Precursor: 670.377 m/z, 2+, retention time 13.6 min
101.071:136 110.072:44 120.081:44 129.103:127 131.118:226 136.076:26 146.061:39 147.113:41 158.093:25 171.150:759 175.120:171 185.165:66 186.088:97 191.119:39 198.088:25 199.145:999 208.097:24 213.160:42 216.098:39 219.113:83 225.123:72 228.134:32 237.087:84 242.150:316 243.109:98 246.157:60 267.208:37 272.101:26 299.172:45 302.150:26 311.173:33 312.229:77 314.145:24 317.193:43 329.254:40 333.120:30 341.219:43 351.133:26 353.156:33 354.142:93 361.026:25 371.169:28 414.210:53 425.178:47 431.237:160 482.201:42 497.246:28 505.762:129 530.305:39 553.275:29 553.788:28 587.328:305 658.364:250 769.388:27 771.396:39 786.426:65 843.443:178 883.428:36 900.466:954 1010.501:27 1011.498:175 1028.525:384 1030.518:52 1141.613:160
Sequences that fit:
1. VVIQGGQAGVNAAR (very high, 99%)
Modifications: none; Formula: C56H98N20O18; Calculated monoisotopic mass: 1338.7368 Da; Cleavages seen: 12 of 13; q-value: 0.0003; Taxon: Nitrospira moscoviensis; Neutral mass: 1338.739 Da; Residues the ladder does not order: none
Peak annotations: 175.120 = y1; 246.157 = y2; 317.193 = y3; 431.237 = y4; 530.305 = y5; 587.328 = y6; 658.364 = y7; 786.426 = y8; 843.443 = y9; 900.466 = y10; 1028.525 = y11; 1141.613 = y12; 199.145 = b2; 312.229 = b3; 158.093 = y1-NH3; 414.210 = y4-NH3; 1011.498 = y11-NH3; 171.150 = a2; 185.165 = int(VI-CO); 186.088 = int(QG); 213.160 = int(VI); 228.134 = int(AGV); 242.150 = int(IQ); 243.109 = int(QGG); 299.172 = int(IQG); 314.145 = int(GGQA); 341.219 = int(VIQ); 371.169 = int(QGGQ); 101.071 = imm Q

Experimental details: This sample is of Nitrospira moscoviensis origin. The sample: strain: M-1; genome: NZ_CP011801.1; material: cells; medium: NOB mineral salts medium with nitrite; setting: membrane bioreactor, steady state; extract: membrane protein fraction (DDM solubilised). Protein digestion was performed with trypsin. Data acquired on Q Exactive.